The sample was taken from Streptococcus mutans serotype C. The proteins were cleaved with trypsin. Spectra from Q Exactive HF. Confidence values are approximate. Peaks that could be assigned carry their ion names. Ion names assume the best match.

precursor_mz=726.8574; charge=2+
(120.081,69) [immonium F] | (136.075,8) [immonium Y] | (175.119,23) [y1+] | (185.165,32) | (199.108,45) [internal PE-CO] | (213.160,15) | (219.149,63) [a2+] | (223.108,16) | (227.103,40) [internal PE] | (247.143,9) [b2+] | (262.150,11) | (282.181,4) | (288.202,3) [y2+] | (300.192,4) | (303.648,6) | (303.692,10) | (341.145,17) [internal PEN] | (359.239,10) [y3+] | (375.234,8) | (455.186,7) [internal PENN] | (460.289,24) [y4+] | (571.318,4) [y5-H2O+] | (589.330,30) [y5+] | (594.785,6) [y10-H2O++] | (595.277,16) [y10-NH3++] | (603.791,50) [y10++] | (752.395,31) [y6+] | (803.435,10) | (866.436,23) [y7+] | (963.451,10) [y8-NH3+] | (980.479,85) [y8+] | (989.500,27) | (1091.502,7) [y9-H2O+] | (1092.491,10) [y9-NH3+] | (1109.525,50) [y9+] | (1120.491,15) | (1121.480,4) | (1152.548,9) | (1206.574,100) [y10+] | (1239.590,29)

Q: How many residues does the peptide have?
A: 12 residues in total.

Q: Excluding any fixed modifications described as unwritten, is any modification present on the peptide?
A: No.

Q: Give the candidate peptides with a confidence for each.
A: FVPENNYETAIR
Estimated confidence: 0.99
Could also be: none in contention

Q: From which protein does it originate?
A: Glycosyltransferase family 1 protein (IGS65_004000, A0AAX1K579), residues 219 to 230 (other genes whose proteins hold it: 2).

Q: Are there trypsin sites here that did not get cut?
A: Zero.